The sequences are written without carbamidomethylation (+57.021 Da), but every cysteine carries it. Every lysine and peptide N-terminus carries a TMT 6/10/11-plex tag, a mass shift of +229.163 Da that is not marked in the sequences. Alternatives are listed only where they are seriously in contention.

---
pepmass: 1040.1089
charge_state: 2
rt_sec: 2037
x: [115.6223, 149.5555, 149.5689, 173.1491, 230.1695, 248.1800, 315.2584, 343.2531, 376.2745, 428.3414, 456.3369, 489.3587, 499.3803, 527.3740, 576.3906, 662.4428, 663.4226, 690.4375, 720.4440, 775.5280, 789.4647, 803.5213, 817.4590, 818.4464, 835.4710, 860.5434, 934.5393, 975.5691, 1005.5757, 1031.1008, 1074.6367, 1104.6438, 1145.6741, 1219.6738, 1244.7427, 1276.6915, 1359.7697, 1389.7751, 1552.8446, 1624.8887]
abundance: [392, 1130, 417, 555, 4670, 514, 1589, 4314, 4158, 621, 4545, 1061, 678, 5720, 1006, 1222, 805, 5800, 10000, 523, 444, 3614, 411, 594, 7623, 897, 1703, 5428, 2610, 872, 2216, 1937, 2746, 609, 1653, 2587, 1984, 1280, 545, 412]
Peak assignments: 230.1695: whole tag, 315.2584: a1, 343.2531: b1, 376.2745: y1, 428.3414: a2, 456.3369: b2, 489.3587: y2, 499.3803: a3, 527.3740: b3, 576.3906: y3, 662.4428: a4, 663.4226: y4, 690.4375: b4, 720.4440: y5, 775.5280: a5, 803.5213: b5, 817.4590: y6-18, 818.4464: y6-17, 835.4710: y6, 860.5434: b6, 934.5393: y7, 975.5691: b7, 1005.5757: y8, 1031.1008: p-18^2, 1074.6367: b8, 1104.6438: y9, 1145.6741: b9, 1219.6738: y10, 1244.7427: b10, 1276.6915: y11, 1359.7697: b11, 1389.7751: y12, 1552.8446: y13
Putative IDs:
1. LLAYLGDVAVN[Deamidated]GSSIK: confident
PTMs: deamidation on N11; Calculated mass: 2078.2029 Da; Taxon: Chaetomium thermophilum; Observed mass: 2078.203 Da; Order not fixed by the main ion series: none

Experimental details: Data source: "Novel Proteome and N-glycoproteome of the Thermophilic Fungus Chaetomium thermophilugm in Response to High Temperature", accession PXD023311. Biological source: Thermochaetoides thermophila. The study asks how the thermophilic fungus Chaetomium thermophilum adapts to high temperature. Mycelia grown for 3 days at the minimum, optimum and maximum growth temperatures (30, 50 and 55 °C) were compared by TMT-labelled quantitative proteomics and HILIC-enriched N-glycoproteomics. Recorded for this sample: strain: CGMCC 3.17990; material: mycelium; medium: CCM medium; time: 3 days growth; temperature: 30, 50 and 55 °C mixed in one TMT set; fraction: 13. Proteins were cut into peptides with trypsin. Which instrument and fragmentation? Q Exactive Plus and HCD.